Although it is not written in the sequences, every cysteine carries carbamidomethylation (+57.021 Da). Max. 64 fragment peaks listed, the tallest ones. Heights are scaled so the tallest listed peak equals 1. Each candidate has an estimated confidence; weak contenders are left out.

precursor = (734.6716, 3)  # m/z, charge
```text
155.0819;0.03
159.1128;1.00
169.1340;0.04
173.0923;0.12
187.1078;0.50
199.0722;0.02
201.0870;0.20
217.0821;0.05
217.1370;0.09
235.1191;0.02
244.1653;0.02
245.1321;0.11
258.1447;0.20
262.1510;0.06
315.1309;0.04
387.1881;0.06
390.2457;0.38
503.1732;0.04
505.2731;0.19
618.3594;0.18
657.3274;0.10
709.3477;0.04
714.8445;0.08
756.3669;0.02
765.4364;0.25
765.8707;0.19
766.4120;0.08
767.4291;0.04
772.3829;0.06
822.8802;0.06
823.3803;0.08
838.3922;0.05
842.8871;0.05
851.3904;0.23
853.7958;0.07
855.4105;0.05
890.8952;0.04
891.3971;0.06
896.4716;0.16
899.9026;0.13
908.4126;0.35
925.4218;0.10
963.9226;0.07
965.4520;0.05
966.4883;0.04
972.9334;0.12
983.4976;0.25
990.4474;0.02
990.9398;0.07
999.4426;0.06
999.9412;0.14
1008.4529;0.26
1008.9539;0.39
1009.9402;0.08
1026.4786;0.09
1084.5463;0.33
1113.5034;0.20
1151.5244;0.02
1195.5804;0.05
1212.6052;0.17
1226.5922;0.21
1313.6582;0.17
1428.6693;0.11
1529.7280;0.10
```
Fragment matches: 159.1128 a(2), 173.0923 AE-CO internal, 187.1078 b(2), 199.0722 DT-H2O internal, 201.0870 AE internal, 217.0821 DT internal, 258.1447 b(3), 315.1309 AEN internal, 387.1881 b(4), 390.2457 y(3), 505.2731 y(4), 618.3594 y(5), 657.3274 y(11)++, 714.8445 y(12)++, 756.3669 y(13)-H2O++, 822.8802 y(14)++, 823.3803 y(14)++ M+1, 851.3904 y(15)++, 896.4716 y(7), 899.9026 y(16)-NH3++, 908.4126 y(16)++, 963.9226 y(17)-H2O++, 972.9334 y(17)++, 983.4976 y(8), 999.4426 y(18)-H2O++, 999.9412 y(18)-NH3++, 1008.4529 y(18)++, 1008.9539 y(18)++ M+1, 1084.5463 y(9), 1195.5804 y(10)-NH3, 1212.6052 y(10), 1313.6582 y(11), 1428.6693 y(12), 1529.7280 y(13)
Sequence: SVAENGDTDTQTSMFLDSRK
Probability correct: 99%
Chemical formula: C89H144N26O37S
Matched intensity: 74%
Protein: ZZ-type zinc finger-containing protein 3 (ZZZ3, Q8IYH5)
Taxon: Homo sapiens
Order not shown by the fragments: S1-V2, M14-F15, S18-K20

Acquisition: Sample source (organism): Homo sapiens. Conditions of this sample: strain: U2OS; treatment: hydroxyurea; time: 24 h; extract: His10-SUMO-2 conjugate purification (denaturing). Proteolysis: trypsin. The experiment used HCD for fragmentation.